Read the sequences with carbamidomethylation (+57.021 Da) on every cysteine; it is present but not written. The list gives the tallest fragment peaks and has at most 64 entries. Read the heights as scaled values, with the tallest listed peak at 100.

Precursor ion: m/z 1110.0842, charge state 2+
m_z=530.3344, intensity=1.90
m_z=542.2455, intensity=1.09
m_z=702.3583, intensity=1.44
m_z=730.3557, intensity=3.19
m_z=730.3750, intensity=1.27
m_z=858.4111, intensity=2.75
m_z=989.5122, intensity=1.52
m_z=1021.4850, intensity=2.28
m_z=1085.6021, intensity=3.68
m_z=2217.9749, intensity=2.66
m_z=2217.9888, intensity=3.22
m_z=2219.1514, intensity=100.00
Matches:
1) VAASCGAIQYIPTELDQVRK (confidence 0.90)
Precursor error: +5.5 ppm
Intensity explained: 93%
Bonds covered: 6 of 19
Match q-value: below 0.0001
Observed mass: 2218.154 Da
Order not shown by the fragments: V1-A3, S4-I8, P12-D16, Q17-K20
Labelled peaks:
parent+ 2219.1514
y9+ 1085.6021
b8+ 730.3557
b9+ 858.4111
b10+ 1021.4850
y4+ 530.3344
y17++ 989.5122
a8+ 702.3583

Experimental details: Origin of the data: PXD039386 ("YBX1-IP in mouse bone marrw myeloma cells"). Material from Mus musculus was analysed. Cleaved with trypsin. The mass spectrometer used was Q Exactive HF, with CID as the fragmentation method.